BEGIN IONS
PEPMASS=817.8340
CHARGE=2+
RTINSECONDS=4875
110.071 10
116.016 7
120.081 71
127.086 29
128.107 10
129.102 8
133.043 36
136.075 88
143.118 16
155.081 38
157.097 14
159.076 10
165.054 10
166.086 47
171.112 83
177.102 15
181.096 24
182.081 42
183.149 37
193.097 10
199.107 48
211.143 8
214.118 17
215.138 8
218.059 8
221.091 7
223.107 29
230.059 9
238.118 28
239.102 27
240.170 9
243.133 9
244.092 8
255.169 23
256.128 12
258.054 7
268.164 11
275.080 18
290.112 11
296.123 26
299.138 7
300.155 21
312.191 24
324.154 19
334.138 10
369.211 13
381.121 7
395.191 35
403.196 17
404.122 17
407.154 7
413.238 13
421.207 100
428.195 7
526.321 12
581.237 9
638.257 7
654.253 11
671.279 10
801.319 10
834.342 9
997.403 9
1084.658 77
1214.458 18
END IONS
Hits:
- GPIC[Carbamidomethyl]NEYYGC[Carbamidomethyl]PTGF: 0.99
Mods: carbamidomethylation on C4 and carbamidomethylation on C10
Elemental formula: C72H99N17O23S2
Calculated monoisotopic mass: 1633.6541 Da
Error: -0.4 ppm
Share of listed intensity explained: 47%
Backbone bonds with an ion: 11 of 13
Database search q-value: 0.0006
Source protein: Bm1904 (Bm1904, A0A0K0J3M3)
Location: 106-119
Precursor neutral mass: 1633.653 Da
Peak identities:
166.086 y1
223.107 y2
324.154 y3
421.207 y4
581.237 y5
638.257 y6
801.319 y7
155.081 b2
268.164 b3
428.195 b4
671.279 b6
834.342 b7
997.403 b8
1214.458 b10
403.196 y4-H2O
654.253 b6-NH3
127.086 a2
240.170 a3
238.118 internal-PTG-H2O
256.128 internal-PTG
381.121 internal-YGC[Carbamidomethyl]
404.122 internal-C[Carbamidomethyl]NE
407.154 internal-NEY
120.081 imm F
133.043 imm C(cam)
136.075 imm Y

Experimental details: Material from Brugia malayi was analysed. Recorded for this sample: material: microfilariae; time: microfilariae; treatment: PNGase F deglycosylation in 18O water; extract: total tryptic peptides (no enrichment). Enzymatic digestion was performed using trypsin. Which instrument and fragmentation? Q Exactive and HCD.